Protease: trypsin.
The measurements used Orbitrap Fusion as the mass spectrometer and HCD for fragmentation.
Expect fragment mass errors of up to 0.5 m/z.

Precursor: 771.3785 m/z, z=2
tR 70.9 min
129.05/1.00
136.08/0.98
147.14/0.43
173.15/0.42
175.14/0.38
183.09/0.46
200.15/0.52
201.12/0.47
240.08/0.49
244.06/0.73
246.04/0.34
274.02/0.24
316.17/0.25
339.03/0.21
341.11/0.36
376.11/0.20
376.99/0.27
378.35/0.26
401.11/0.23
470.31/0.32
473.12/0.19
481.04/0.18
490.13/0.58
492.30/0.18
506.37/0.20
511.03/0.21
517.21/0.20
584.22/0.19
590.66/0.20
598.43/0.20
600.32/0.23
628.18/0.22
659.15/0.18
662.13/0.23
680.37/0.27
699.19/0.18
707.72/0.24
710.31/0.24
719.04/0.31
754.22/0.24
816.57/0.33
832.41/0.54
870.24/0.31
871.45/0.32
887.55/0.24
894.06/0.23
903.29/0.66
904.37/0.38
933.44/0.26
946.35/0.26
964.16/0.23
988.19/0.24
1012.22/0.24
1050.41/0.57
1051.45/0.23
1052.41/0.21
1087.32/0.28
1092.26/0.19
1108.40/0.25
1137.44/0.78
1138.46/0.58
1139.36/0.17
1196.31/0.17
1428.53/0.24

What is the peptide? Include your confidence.
1) ISGFSFANNNPFAR (99%)

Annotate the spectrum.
{"173.15": "a2", "175.14": "y1", "183.09": "b2-H2O", "240.08": "b3-H2O", "246.04": "y2", "376.11": "y3-NH3", "376.99": "a4", "473.12": "y4-NH3", "490.13": "y4", "492.30": "b5", "710.31": "b7", "832.41": "y7", "903.29": "y8", "904.37": "y8 iso1", "1050.41": "y9", "1051.45": "y9 iso1", "1137.44": "y10", "1138.46": "y10 iso1", "1428.53": "y13"}

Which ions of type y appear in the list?
y1, y2, y4, y7, y8, y9, y10 and y13.